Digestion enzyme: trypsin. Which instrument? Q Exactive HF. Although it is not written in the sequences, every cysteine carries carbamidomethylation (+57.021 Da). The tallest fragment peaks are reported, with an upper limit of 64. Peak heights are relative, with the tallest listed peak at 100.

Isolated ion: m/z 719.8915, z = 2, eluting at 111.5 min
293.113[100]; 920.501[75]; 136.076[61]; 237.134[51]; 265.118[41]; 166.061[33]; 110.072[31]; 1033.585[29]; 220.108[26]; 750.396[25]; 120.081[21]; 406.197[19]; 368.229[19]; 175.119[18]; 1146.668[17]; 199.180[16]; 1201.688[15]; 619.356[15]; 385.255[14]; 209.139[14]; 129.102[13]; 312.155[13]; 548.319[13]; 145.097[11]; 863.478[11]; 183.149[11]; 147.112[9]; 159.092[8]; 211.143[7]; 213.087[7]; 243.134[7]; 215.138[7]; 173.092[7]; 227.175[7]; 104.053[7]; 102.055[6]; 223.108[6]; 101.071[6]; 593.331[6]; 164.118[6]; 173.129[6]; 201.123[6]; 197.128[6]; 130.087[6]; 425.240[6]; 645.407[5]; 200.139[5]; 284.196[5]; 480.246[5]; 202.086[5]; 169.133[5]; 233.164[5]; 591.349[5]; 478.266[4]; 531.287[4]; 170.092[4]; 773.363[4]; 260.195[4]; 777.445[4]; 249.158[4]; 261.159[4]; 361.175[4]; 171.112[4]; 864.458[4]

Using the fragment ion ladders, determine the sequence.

Precursor m/z 719.8915, charge 2+, neutral mass 1437.768 Da.

Starting from water plus a proton (19.018), the y series reads from the C-terminus:
y1 175.119: +156.101 = R
y3 385.255: +210.136 = a gap, perhaps L/I + P
y4 548.319: +163.064 = Y
y5 619.356: +71.037 = A
y6 750.396: +131.040 = M
y7 863.478: +113.082 = L/I
y8 920.501: +57.023 = G
y9 1033.585: +113.084 = L/I
y10 1146.668: +113.083 = L/I
How far from the last y ion to MH+? 292.11 = a gap, perhaps E + Y

b fragments, read from the N-terminus, starting with one proton (1.007):
b2 293.113: +292.106 = a gap, perhaps E + Y
b3 406.197: +113.084 = L/I

Together the steps give <292.106>LLGLMAY<210.136>R, with each open stretch written as its mass. I and L are not distinguished.

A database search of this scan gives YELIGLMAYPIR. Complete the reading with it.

292.106 Da is YE, whose residues add up to 292.106.
210.136 Da is PI, whose residues add up to 210.137.
Whole peptide: calculated 1437.769 Da, measured 1437.768.

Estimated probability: 0.99
Fragment matches: imm(E) at 102.06, imm(M) at 104.05, imm(Y) at 136.08, int(IG) at 171.11, y1+ at 175.12, int(PI-CO) at 183.15, int(LI-CO) at 199.18, int(PI) at 211.14, int(EL-CO) at 215.14, int(LI) at 227.18, int(EL) at 243.13, a2+ at 265.12, int(LIG) at 284.20, b2+ at 293.11, y3-NH3+ at 368.23, y3+ at 385.26, b3+ at 406.20, y4-NH3+ at 531.29, y4+ at 548.32, y5+ at 619.36, y6+ at 750.40, y7+ at 863.48, y8+ at 920.50, y9+ at 1033.59, y10+ at 1146.67